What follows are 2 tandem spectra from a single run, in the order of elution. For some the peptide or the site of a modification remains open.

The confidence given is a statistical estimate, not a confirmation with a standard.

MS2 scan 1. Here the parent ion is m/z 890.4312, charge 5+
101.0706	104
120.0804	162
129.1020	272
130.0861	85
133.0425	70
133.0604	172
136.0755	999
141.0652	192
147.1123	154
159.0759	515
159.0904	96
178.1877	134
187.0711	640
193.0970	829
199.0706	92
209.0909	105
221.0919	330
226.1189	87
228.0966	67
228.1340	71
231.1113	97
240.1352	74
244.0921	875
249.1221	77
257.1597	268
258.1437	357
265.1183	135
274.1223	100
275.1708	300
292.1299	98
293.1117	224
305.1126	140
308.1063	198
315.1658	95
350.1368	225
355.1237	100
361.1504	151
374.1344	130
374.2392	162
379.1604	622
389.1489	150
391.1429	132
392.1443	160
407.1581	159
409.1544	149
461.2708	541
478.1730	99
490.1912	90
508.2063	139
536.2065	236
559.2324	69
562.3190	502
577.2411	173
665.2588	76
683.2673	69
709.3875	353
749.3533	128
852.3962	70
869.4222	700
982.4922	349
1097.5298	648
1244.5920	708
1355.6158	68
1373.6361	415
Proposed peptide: no confident match

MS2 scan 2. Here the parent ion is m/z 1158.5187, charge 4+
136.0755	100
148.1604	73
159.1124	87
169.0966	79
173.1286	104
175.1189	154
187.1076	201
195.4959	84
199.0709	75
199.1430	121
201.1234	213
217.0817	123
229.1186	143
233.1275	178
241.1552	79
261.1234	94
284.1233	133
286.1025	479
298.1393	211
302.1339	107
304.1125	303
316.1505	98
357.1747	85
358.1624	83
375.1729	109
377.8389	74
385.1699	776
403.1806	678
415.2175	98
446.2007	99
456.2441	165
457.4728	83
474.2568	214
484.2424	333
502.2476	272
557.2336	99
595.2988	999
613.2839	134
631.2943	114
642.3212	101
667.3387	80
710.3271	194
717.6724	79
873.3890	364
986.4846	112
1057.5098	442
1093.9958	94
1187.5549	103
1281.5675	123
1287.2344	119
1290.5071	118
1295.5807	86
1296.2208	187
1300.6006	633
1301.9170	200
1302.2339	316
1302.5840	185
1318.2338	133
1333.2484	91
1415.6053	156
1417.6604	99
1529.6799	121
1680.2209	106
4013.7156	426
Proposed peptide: none found

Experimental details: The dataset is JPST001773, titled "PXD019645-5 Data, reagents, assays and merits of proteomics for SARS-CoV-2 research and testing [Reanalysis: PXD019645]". Digestion was done with trypsin. MS used: Orbitrap Fusion Lumos.